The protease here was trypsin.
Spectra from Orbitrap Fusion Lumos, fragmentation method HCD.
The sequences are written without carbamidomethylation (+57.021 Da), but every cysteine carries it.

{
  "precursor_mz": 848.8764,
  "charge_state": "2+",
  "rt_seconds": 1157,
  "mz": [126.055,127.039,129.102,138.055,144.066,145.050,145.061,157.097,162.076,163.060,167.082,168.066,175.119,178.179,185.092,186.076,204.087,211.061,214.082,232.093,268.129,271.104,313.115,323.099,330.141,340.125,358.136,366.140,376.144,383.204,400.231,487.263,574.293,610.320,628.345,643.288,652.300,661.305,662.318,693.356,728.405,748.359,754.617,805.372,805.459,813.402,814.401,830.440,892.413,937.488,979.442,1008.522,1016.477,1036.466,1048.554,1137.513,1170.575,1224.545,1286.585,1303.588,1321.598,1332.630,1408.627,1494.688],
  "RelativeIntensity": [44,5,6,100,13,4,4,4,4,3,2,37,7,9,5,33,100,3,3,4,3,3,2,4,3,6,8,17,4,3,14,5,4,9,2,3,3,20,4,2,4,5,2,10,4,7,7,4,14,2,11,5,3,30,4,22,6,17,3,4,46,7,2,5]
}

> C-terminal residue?
That is arginine (R).

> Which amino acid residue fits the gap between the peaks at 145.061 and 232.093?
Gap: 87.032 | Match: serine (S) | Residue mass: 87.032

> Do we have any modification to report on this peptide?
None.

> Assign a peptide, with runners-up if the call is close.
SGSGSPSTGSSGSSSSPGAR
Conf.: 99%

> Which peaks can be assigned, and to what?
145.061: b2, 175.119: y1, 214.082: b3-H2O, 232.093: b3, 271.104: b4-H2O, 358.136: b5-H2O, 376.144: b5, 383.204: y4-NH3, 400.231: y4, 487.263: y5, 574.293: y6, 652.300: y15-H2O++, 661.305: y15++, 748.359: y8, 805.372: y9, 892.413: y10, 979.442: y11, 1036.466: y12, 1137.513: y13, 1224.545: y14, 1303.588: y15-H2O, 1321.598: y15, 1408.627: y16

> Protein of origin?
Aspartyl/asparaginyl beta-hydroxylase (Asph, Q8BSY0, Mus musculus), residues 23 to 42.

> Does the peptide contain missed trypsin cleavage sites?
The peptide contains none.